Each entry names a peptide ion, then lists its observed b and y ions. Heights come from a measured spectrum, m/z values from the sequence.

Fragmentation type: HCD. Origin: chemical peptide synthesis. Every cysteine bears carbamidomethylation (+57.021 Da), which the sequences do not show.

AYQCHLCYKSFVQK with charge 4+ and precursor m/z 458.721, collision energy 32
- 138.089 [3] y2^2
- 147.113 [96] y1
- 235.108 [79] b2
- 261.158 [7] y4^2
- 275.171 [40] y2
- 363.166 [4] b3
- 368.721 [5] y6^2
- 374.240 [36] y3
- 437.229 [16] y10^3
- 450.253 [14] y7^2
- 490.572 [29] y11^3
- 521.308 [21] y4
- 523.197 [10] b4
- 530.268 [29] y8^2
- 533.259 [4] y12^3
- 586.810 [30] y9^2
- 587.613 [28] y13^3
- 608.340 [100] y5
- 612.768 [4] b9^2
- 655.340 [51] y10^2
- 660.256 [4] b5
- 735.355 [56] y11^2
- 736.435 [16] y6
- 773.340 [2] b6
- 799.384 [10] y12^2
- 899.499 [16] y7
- 1059.529 [16] y8
- 1172.613 [10] y9

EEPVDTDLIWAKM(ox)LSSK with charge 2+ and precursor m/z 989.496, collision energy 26
- 234.145 [4] y2
- 259.092 [6] b2
- 321.177 [6] y3
- 356.145 [2] b3
- 434.261 [2] y4
- 570.241 [2] b5
- 581.296 [6] y5
- 704.879 [5] y12^2
- 709.391 [5] y6
- 762.392 [7] y13^2
- 780.428 [10] y7
- 786.315 [4] b7
- 860.453 [100] y15^2
- 899.399 [6] b8
- 924.974 [3] y16^2
- 966.508 [24] y8
- 1012.483 [7] b9
- 1079.592 [8] y9
- 1192.676 [8] y10
- 1198.563 [2] b10
- 1269.600 [2] b11
- 1307.703 [4] y11
- 1408.750 [2] y12
- 1523.777 [2] y13
- 1719.899 [1] y15

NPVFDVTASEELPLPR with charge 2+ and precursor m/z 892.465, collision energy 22
- 175.119 [2] y1
- 212.103 [18] b2
- 272.172 [32] y2
- 311.171 [58] b3
- 385.256 [4] y3
- 458.240 [25] b4
- 482.309 [100] y4
- 573.267 [23] b5
- 595.393 [26] y5
- 672.335 [44] b6
- 724.435 [16] y6
- 737.383 [2] y13^2
- 773.383 [21] b7
- 786.917 [5] y14^2
- 835.443 [26] y15^2
- 844.420 [16] b8
- 853.478 [20] y7
- 931.452 [9] b9
- 940.510 [54] y8
- 1011.547 [40] y9
- 1060.495 [4] b10
- 1112.595 [73] y10
- 1189.537 [17] b11
- 1211.663 [19] y11
- 1302.621 [39] b12
- 1326.690 [41] y12
- 1399.674 [2] b13
- 1473.758 [57] y13
- 1512.758 [10] b14
- 1572.827 [5] y14
- 1609.811 [1] b15

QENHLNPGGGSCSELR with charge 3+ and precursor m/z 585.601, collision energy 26
- 175.119 [3] y1
- 258.108 [1] b2
- 288.203 [7] y2
- 311.651 [1] b5^2
- 332.658 [8] y5^2
- 368.672 [13] b6^2
- 376.174 [6] y6^2
- 404.685 [3] y7^2
- 417.199 [3] b7^2
- 417.246 [2] y3
- 433.195 [2] y8^2
- 445.709 [12] b8^2
- 474.220 [5] b9^2
- 502.731 [5] b10^2
- 504.278 [18] y4
- 509.210 [3] b4
- 510.232 [100] y10^2
- 546.247 [3] b11^2
- 567.254 [5] y11^2
- 622.294 [5] b5
- 664.308 [20] y5
- 692.325 [2] y13^2
- 736.337 [31] b6
- 749.347 [4] y14^2
- 751.340 [10] y6
- 808.362 [16] y7
- 813.868 [2] y15^2
- 865.383 [39] y8
- 890.411 [3] b8
- 922.405 [20] y9
- 947.433 [3] b9
- 1004.454 [2] b10
- 1019.457 [16] y10
- 1133.500 [2] y11

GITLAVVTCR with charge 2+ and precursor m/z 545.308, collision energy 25
- 171.113 [17] b2
- 175.119 [26] y1
- 272.160 [37] b3
- 317.671 [1] y5^2
- 335.150 [8] y2
- 353.189 [1] y6^2
- 409.731 [3] y7^2
- 436.197 [32] y3
- 456.282 [19] b5
- 460.255 [9] y8^2
- 535.266 [66] y4
- 555.350 [11] b6
- 634.334 [86] y5
- 654.419 [3] b7
- 705.371 [100] y6
- 755.466 [1] b8
- 818.455 [25] y7
- 919.503 [23] y8

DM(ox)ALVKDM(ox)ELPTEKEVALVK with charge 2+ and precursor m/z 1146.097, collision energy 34
- 147.113 [14] y1
- 246.181 [14] y2
- 263.070 [39] b2
- 334.107 [100] b3
- 359.265 [16] y3
- 430.302 [21] y4
- 447.191 [52] b4
- 529.371 [15] y5
- 546.259 [11] b5
- 658.413 [10] y6
- 786.508 [6] y7
- 789.381 [8] b7
- 809.424 [4] y14^2
- 873.471 [5] y15^2
- 881.916 [5] b15^2
- 1113.651 [36] y10
- 1178.543 [7] b10

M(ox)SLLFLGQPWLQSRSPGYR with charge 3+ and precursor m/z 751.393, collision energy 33
- 175.119 [10] y1
- 235.075 [37] b2
- 348.159 [43] b3
- 461.243 [6] b4
- 492.257 [6] y4
- 532.286 [2] y9^2
- 579.289 [5] y5
- 608.311 [2] b5
- 673.852 [28] y11^2
- 737.881 [8] y12^2
- 766.392 [66] y13^2
- 822.422 [2] y7
- 822.934 [59] y14^2
- 896.468 [100] y15^2
- 953.010 [61] y16^2
- 1009.552 [20] y17^2
- 1053.068 [6] y18^2
- 1063.564 [2] y9
- 1346.696 [2] y11

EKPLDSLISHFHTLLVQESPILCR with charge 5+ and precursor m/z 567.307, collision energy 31
- 175.119 [6] y1
- 224.620 [1] y3^2
- 258.145 [3] b2
- 329.689 [68] y5^2
- 335.150 [10] y2
- 373.205 [5] y6^2
- 374.205 [1] b10^3
- 448.234 [62] y3
- 468.282 [1] b4
- 492.274 [2] b9^2
- 502.596 [4] b13^3
- 540.291 [10] b14^3
- 551.290 [1] y9^2
- 561.318 [30] y4
- 577.986 [17] b15^3
- 583.309 [2] b5
- 611.009 [9] b16^3
- 634.338 [2] b11^2
- 653.695 [9] b17^3
- 658.370 [100] y5
- 670.341 [1] b6
- 696.709 [5] b18^3
- 702.867 [2] b12^2
- 745.403 [8] y6
- 753.391 [4] b13^2
- 783.425 [2] b7
- 783.427 [2] y13^2
- 809.933 [9] b14^2
- 866.475 [18] b15^2
- 874.445 [4] y7
- 916.009 [19] b16^2
- 980.039 [3] b17^2
- 1249.686 [1] b22^2

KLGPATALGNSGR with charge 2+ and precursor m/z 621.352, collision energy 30
- 175.119 [14] y1
- 242.186 [15] b2
- 299.208 [12] b3
- 319.172 [4] y3
- 467.298 [4] b5
- 472.251 [13] y10^2
- 490.237 [22] y5
- 500.762 [14] y11^2
- 557.304 [10] y12^2
- 603.321 [23] y6
- 639.382 [4] b7
- 674.358 [20] y7
- 752.466 [3] b8
- 775.406 [21] y8
- 846.443 [7] y9
- 943.496 [31] y10
- 1000.517 [100] y11
- 1113.601 [37] y12

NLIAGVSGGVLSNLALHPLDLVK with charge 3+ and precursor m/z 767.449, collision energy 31
- 147.113 [8] y1
- 228.134 [100] b2
- 246.181 [6] y2
- 341.218 [84] b3
- 359.265 [11] y3
- 412.255 [14] b4
- 469.277 [7] b5
- 568.345 [7] b6
- 660.388 [9] y12^2
- 684.429 [49] y6
- 716.930 [10] y13^2
- 766.464 [8] y14^2
- 794.975 [5] y15^2
- 821.488 [32] y7
- 823.485 [30] y16^2
- 867.001 [54] y17^2
- 868.489 [6] b10
- 916.536 [17] y18^2
- 934.572 [15] y8
- 945.046 [49] y19^2
- 971.541 [4] b20^2
- 980.565 [85] y20^2
- 981.573 [49] b11
- 1005.609 [24] y9
- 1037.107 [29] y21^2
- 1118.693 [9] y10
- 1232.736 [12] y11
- 1319.768 [28] y12
- 1432.852 [19] y13